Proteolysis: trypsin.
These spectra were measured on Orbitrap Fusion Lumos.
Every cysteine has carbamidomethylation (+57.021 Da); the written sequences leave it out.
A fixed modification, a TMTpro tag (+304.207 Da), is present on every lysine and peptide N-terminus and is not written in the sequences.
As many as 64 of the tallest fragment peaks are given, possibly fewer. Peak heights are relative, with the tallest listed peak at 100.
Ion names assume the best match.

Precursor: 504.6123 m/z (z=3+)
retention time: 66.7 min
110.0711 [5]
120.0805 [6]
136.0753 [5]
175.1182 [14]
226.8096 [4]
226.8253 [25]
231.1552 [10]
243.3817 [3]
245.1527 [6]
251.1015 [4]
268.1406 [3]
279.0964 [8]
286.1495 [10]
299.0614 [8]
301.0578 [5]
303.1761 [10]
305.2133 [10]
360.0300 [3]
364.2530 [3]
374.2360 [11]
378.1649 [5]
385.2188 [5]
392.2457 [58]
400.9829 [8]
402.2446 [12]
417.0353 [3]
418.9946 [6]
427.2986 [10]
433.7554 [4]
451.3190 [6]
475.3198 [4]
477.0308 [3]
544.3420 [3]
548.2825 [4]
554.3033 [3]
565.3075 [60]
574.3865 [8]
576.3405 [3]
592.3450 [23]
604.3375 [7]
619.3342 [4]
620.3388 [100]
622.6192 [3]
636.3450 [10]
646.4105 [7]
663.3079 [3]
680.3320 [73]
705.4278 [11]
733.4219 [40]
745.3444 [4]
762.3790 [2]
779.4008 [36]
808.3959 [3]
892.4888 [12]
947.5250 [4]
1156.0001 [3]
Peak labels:
620.3388 → b3
680.3320 → y5
565.3075 → y4
392.2457 → b1
733.4219 → b4
779.4008 → y6
592.3450 → a3
175.1182 → y1
892.4888 → y7
402.2446 → y3
705.4278 → a4
303.1761 → y2
305.2133 → intact tag
286.1495 → y2-NH3
279.0964 → int(DY)
378.1649 → int(VDY)
136.0753 → imm(Y)
385.2188 → y3-NH3
947.5250 → b6
251.1015 → int(DY-CO)
548.2825 → y4-NH3
663.3079 → y5-NH3
364.2530 → a1
762.3790 → y6-NH3
Peptide call: SPMLVDYVQR
Probability correct: 0.99
Calculated mass: 1510.8138 Da | Mass error: +0.8 ppm | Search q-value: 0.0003 | Neutral mass: 1510.815 Da | Stretches of unproven order: P2-M3